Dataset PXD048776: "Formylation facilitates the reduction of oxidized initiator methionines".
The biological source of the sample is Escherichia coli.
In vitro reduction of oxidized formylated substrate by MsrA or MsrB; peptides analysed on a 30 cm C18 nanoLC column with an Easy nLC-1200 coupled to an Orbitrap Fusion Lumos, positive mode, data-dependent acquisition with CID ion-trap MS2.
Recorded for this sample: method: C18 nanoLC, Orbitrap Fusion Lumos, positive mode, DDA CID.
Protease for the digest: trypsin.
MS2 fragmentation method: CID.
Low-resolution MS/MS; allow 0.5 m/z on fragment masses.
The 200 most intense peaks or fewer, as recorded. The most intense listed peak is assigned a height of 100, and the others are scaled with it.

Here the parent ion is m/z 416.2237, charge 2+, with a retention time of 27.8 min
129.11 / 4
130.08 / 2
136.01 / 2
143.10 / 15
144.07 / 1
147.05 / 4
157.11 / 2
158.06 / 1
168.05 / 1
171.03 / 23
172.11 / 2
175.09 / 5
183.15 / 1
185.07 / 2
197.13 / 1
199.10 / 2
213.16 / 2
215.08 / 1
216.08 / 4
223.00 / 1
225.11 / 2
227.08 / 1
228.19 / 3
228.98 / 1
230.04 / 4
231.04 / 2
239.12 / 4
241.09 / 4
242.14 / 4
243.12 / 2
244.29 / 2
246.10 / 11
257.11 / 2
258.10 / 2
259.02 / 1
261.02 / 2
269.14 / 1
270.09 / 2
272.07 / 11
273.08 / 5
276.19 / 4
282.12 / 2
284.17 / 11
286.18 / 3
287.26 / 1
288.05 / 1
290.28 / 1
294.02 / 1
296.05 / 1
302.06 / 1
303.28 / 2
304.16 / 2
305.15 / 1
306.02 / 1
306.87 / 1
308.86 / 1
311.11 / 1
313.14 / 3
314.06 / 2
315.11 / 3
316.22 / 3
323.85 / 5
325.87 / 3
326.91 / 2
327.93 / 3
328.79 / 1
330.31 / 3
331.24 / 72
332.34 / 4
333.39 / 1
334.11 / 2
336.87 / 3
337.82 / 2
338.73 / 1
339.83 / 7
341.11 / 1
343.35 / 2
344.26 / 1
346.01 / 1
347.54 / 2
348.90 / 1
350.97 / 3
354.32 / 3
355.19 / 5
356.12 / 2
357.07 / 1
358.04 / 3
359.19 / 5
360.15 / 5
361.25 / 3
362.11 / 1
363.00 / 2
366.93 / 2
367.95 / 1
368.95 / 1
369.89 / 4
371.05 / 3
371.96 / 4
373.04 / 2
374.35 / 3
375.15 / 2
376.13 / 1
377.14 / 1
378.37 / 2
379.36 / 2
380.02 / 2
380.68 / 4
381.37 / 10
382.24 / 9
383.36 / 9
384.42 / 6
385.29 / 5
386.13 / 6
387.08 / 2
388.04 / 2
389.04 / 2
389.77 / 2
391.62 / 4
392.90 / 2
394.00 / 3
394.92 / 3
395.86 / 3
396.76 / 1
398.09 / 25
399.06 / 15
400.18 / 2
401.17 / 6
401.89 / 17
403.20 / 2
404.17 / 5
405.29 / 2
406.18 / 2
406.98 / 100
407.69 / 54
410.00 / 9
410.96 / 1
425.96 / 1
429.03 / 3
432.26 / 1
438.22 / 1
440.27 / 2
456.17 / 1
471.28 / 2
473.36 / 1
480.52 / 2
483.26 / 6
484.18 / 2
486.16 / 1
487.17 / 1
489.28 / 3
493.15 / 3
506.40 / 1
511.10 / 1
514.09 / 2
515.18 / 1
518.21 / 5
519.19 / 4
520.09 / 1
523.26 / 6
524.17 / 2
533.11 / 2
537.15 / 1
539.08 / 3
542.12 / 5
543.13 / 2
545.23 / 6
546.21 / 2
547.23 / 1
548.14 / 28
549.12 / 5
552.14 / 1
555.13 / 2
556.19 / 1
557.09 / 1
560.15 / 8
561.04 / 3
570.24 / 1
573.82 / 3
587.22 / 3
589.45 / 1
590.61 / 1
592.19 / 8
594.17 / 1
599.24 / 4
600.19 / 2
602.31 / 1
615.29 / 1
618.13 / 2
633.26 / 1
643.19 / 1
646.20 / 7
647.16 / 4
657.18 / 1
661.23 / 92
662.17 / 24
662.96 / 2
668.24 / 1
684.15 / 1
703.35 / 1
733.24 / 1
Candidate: AVLEM(+15.99)PR - fairly high, 90%
Formula: C35H62N10O11S
Theoretical neutral mass: 830.4320 Da
Precursor mass error: +1.0 ppm
Intensity explained: 41%
Cleavages seen: 4 of 6
Protein: Methionyl-tRNA formyltransferase (fmt, Q8X8F1)
Protein positions: 98-104
Organism: Escherichia coli
Annotated peaks: 143.10 (a(2)) | 171.03 (b(2)) | 175.09 (y(1)) | 272.07 (y(2)) | 284.17 (b(3)) | 331.24 (y(5)(2+)) | 406.98 (precursor-H2O(2+)) | 548.14 (y(4)) | 549.12 (y(4) 13C) | 560.15 (b(5)) | 561.04 (b(5) 13C) | 661.23 (y(5)) | 662.17 (y(5) 13C)